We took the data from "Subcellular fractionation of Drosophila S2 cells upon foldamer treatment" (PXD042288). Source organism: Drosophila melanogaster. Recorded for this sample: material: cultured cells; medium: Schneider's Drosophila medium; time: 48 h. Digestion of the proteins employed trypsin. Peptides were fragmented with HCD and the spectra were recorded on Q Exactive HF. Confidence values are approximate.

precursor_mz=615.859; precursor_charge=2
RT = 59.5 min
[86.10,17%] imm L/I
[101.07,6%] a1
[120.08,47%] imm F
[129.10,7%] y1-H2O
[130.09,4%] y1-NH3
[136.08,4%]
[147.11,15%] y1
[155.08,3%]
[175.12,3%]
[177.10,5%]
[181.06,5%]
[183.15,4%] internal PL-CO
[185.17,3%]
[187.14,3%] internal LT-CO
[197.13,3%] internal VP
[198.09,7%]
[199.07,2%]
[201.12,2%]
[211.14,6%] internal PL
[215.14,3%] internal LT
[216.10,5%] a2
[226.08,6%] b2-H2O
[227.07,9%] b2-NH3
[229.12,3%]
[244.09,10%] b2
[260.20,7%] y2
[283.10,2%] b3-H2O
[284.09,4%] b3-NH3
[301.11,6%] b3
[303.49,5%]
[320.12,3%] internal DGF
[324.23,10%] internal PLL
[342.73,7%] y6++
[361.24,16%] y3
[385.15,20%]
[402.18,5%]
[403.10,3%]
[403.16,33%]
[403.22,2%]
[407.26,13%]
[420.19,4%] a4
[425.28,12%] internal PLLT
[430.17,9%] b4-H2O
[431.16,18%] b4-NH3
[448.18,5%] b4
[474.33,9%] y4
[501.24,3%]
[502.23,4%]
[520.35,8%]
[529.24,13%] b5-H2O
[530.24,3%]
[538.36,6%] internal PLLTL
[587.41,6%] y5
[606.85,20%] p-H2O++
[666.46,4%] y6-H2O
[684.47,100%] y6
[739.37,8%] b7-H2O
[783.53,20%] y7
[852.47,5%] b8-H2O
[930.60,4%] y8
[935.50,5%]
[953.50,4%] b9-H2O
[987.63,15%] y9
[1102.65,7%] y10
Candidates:
- QDGFVPLLTLK (confidence 99%)
Molecular formula: C58H95N13O16 | Cleavages seen: 10 of 10 | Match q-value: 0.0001 | From protein: Phospholipase A2 activating protein homolog (Plap, Q9GUB1) | Position in protein: 95-105 | Species: Drosophila melanogaster | Order taken from the database: none